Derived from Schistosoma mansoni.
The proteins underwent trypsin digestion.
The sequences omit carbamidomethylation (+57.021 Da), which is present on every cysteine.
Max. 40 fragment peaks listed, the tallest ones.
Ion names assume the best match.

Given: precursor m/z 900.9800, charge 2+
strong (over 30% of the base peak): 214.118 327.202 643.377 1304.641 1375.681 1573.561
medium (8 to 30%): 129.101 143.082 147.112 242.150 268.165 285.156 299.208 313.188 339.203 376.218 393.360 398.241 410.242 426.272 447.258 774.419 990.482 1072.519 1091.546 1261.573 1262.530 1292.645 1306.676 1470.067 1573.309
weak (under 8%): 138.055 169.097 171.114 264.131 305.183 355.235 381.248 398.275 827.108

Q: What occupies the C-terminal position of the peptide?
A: It is lysine (K).

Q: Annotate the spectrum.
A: y1-18 = 129.101, b2 = 143.082, y1 = 147.112, int VA = 171.114, b3 = 214.118, int VAA = 242.150, int PVA = 268.165, int VAGG = 285.156, a4 = 299.208, y3 = 305.183, int VAAA = 313.188, b4 = 327.202, int PVAA = 339.203, int AALV = 355.235, y4 = 376.218, a5 = 398.275, int PVAAA = 410.242, b5 = 426.272, y5 = 447.258, y7 = 643.377, y8 = 774.419, y10 = 990.482, y11 = 1091.546, y14 = 1304.641, y15 = 1375.681

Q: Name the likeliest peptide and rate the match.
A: AAALVAGGVTSEMPVAAASK
Confidence: 99%

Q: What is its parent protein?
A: Adducin related protein (A0A3Q0KCL7), residues 653 to 672 (other genes whose proteins hold it: 1).

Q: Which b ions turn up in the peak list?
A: b2, b3, b4 and b5.